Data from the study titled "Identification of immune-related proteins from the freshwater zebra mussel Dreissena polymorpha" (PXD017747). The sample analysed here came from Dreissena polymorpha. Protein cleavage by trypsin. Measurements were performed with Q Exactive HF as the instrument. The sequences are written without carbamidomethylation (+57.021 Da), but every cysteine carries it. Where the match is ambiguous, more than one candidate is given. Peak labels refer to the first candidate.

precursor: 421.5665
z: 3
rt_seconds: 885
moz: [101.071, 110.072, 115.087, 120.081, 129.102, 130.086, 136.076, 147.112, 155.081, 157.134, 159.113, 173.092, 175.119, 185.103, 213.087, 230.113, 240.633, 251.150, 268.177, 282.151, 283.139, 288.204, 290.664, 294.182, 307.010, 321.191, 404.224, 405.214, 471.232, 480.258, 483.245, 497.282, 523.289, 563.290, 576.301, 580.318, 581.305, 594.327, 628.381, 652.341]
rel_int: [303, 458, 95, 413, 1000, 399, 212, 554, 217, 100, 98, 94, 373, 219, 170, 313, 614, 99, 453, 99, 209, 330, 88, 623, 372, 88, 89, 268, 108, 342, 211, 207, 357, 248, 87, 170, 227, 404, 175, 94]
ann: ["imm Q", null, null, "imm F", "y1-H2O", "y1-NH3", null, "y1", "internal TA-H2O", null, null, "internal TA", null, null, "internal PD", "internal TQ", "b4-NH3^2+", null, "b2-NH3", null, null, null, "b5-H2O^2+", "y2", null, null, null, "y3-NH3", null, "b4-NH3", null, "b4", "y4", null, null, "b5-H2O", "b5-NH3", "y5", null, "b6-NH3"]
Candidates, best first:
  KRPDTAATQFK | 0.99
PTMs: none
Calculated monoisotopic mass: 1261.6779 Da
Matched intensity: 67%
Bonds covered: 5 of 10
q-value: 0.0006
Source protein: Uncharacterized protein (DPMN_013757, A0A9D4S3Y4)
Location: 226-236
Residues the ladder does not order: K1-D4, T5-A6, T8-Q9